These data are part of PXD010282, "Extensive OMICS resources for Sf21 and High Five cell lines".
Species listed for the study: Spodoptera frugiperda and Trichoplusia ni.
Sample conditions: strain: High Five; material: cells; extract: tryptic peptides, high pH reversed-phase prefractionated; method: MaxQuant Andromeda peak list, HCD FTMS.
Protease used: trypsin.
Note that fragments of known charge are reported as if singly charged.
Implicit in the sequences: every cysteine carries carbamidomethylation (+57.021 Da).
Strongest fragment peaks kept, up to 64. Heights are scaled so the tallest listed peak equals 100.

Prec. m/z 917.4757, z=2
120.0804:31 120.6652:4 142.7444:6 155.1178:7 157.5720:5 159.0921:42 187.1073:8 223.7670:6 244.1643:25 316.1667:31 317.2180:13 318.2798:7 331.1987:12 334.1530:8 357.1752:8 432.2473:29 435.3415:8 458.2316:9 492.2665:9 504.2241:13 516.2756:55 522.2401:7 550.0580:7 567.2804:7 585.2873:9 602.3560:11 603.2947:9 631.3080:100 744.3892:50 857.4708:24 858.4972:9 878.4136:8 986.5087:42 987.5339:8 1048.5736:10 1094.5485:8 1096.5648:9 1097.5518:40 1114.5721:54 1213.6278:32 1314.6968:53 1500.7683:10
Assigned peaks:
631.3080,y6
516.2756,y5
1114.5721,y10
1314.6968,y12
744.3892,y7
159.0921,Imm-W
986.5087,y9
1097.5518,y10-NH3
1213.6278,y11
120.0804,Imm-F
316.1667,b3-H2O
244.1643,y2
857.4708,y8
331.1987,y3
1500.7683,y13
603.2947,b5-H2O
1096.5648,y10-H2O
357.1752,int(VQE)
187.1073,b2
334.1530,int(FW)
Top hit: VSFWTVQEILN(deam)GQSPK
Certainty: almost certain, 99%
Calculated mass: 1832.9309 Da
Intensity explained: 76%
Cleavages seen: 12 of 15
Order not shown by the fragments: V1-S2, G12-Q13, P15-K16